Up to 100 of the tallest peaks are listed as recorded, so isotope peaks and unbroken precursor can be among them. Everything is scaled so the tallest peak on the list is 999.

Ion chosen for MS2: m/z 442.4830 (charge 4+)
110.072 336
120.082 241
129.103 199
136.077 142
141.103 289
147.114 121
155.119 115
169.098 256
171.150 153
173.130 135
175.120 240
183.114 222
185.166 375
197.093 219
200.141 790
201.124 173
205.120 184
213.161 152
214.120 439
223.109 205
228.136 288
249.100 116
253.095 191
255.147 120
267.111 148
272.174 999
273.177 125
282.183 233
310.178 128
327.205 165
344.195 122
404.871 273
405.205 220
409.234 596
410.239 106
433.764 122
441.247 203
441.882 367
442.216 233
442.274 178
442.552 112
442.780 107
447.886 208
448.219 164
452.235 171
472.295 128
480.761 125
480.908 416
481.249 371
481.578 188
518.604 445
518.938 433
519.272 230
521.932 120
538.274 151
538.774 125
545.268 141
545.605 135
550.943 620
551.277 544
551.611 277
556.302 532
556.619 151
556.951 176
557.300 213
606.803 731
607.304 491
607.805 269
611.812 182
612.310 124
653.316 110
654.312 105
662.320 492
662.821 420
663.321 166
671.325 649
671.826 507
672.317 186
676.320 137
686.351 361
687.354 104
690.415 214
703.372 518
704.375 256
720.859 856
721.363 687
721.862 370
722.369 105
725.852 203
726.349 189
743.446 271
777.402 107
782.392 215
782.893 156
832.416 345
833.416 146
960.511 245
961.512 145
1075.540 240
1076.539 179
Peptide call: VNLVEHDKEFFHPR (confidence 99%)
Formula: C81H119N23O22 | Theoretical neutral mass: 1765.8900 Da | Backbone bonds with an ion: 13 of 13 | Protein's organism: Homo sapiens | Order not fixed by the main ion series: none
Peak identities: y1 175.120; y2 272.174; y3 409.234; y3^2 205.120; y4 556.302; y5 703.372; y6 832.416; y7 960.511; y7^2 480.761; y8 1075.540; y8^2 538.274; y9^2 606.803; y9^3 404.871; y10^2 671.325; y10^3 447.886; y11^2 720.859; y11^3 480.908; y12^2 777.402; y12^3 518.604; y13^3 556.619; b2 214.120; b3 327.205; y2-NH3 255.147; y5-NH3 686.351; y10-H2O^2 662.320; b2-NH3 197.093; b3-NH3 310.178; internal LV-CO 185.166; internal NL-CO 200.141; internal LV 213.161; internal NL 228.136; internal EH-H2O 249.100; internal HD 253.095; internal EH 267.111; immonium H 110.072; immonium F 120.082; y2 iso1 273.177; y9^3 iso1 405.205; y3 iso1 410.239; y10^3 iso1 448.219; y12^3 iso1 518.938; y12^3 iso2 519.272; y8^2 iso1 538.774; y13^3 iso1 556.951; y9^2 iso1 607.304; y9^2 iso2 607.805; y10-H2O^2 iso1 662.821; y10-H2O^2 iso2 663.321; y10^2 iso1 671.826; y5-NH3 iso1 687.354; y5 iso1 704.375; y11^2 iso1 721.363; y11^2 iso2 721.862; y11^2 iso3 722.369; y6 iso1 833.416; y7 iso1 961.512; y8 iso1 1076.539

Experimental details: The specimen is from Homo sapiens. Ion dissociation was performed by HCD.